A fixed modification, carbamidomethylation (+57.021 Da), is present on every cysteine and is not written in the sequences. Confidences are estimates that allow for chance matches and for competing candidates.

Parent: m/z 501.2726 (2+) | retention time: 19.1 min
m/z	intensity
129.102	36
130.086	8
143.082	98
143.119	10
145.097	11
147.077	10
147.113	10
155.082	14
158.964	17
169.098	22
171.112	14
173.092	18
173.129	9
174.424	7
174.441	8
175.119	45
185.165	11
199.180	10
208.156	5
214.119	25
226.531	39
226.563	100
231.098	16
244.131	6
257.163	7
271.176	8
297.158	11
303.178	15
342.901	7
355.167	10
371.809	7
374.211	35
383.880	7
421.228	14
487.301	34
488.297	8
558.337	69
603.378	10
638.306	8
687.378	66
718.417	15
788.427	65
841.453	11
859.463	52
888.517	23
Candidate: AAATEALAQR
Match confidence: confident, 99%
Also possible: nothing close
Formula: C41H72N14O15
Intensity explained: 59%
Bond coverage: 8 of 9
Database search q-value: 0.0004
From protein: Uncharacterized protein (FOMPIDRAFT_97285, S8ECV4)
Position in protein: 2055-2064
Neutral mass: 1000.531 Da
Stretches of unproven order: none
Explained peaks: 143.08 b2, 145.10 internal AT-CO, 155.08 internal AT-H2O, 173.09 internal AT, 175.12 y1, 214.12 b3, 231.10 internal TE, 244.13 internal AAT, 297.16 b4-H2O, 303.18 y2, 374.21 y3, 421.23 y8-H2O²⁺, 487.30 y4, 558.34 y5, 687.38 y6, 788.43 y7, 841.45 y8-H2O, 859.46 y8

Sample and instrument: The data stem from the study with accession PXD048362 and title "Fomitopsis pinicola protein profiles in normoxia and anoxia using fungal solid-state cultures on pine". This sample is of Fomitopsis pinicola origin. For digestion, trypsin was used. MS instrument: Orbitrap Exploris 480.